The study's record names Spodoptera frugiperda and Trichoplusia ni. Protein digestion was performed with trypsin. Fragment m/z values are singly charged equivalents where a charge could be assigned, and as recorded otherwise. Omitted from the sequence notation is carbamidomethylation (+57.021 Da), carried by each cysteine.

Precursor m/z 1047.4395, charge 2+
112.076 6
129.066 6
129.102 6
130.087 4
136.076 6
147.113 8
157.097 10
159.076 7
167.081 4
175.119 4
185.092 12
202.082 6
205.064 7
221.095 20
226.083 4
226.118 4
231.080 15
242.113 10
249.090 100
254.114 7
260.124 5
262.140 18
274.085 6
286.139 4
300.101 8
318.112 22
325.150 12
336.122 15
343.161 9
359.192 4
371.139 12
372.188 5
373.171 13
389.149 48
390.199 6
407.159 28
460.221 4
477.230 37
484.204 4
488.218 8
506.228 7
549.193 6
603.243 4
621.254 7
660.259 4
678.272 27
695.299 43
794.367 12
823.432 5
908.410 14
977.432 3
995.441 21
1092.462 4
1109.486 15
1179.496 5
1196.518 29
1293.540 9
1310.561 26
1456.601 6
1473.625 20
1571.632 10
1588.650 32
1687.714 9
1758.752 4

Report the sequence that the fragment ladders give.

The neutral mass of the precursor (m/z 1047.4395, 2+) is 2092.864 Da.

The y-ion series, read from the C-terminus, with a start of 19.018 (water plus a proton):
y1 147.113: +128.095 = K
y2 262.140: +115.027 = D
y3 390.199: +128.059 = Q
y4 477.230: +87.031 = S
y? 695.299: +218.069 = maybe A + M(+15.99), or M + S; order not shown
y? 794.367: +99.068 = V
y? 908.410: +114.043 = N
y? 995.441: +87.031 = S
y? 1109.486: +114.045 = N
y? 1196.518: +87.032 = S
y? 1310.561: +114.043 = N
y? 1473.625: +163.064 = Y
y? 1588.650: +115.025 = D
y? 1687.714: +99.064 = V
y? 1758.752: +71.038 = A
How far from the last y ion to MH+? 335.12 = an unresolved gap

b series | from N-terminus | start H+ (1.007):
b2 249.090: +248.083 = maybe M(+15.99) + T; order not shown
b3 336.122: +87.032 = S
b4 407.159: +71.037 = A
b5 506.228: +99.069 = V
b6 621.254: +115.026 = D

The steps fix [gap 248.083]SAVDYNSNSNV[gap 218.069]SQDK, where a mass stands for residues that they leave open.

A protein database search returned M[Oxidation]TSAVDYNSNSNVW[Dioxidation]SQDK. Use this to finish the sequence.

M[Oxidation]T accounts for the 248.083 gap (calc. 248.083).
W[Dioxidation] accounts for the 218.069 gap (calc. 218.069).
Total: 2092.864 Da calculated, 2092.864 Da from the precursor.

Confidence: 0.90
Peaks accounted for: 249.090 b2; 389.149 b4-H2O; 695.299 y5; 477.230 y4; 1588.650 y13; 1196.518 y10; 407.159 b4; 678.272 y5-NH3; 1310.561 y11; 318.112 b3-H2O; 995.441 y8; 1473.625 y12; 221.095 a2; 262.140 y2; 336.122 b3; 231.080 b2-H2O; 1109.486 y9; 908.410 y7; 373.171 y3-NH3; 185.092 b2-CH4SO; 794.367 y6; 1571.632 y13-NH3; 242.113 internal TSA-H2O; 343.161 b4-CH4SO; 1687.714 y14; 1293.540 y11-NH3; 488.218 b5-H2O; 147.113 y1; 506.228 b5; 621.254 b6; 159.076 internal SA; 129.102 y1-H2O; 202.082 internal NS; 1456.601 y12-NH3; 390.199 y3; 136.076 Y immonium; 549.193 internal W[Dioxidation]SQD; 260.124 internal TSA; 1179.496 y10-NH3; 372.188 y3-H2O; 1758.752 y15; 603.243 b6-H2O; 286.139 internal AVD; 1092.462 y9-NH3; 130.087 y1-NH3; 359.192 internal TSAV; 977.432 y8-H2O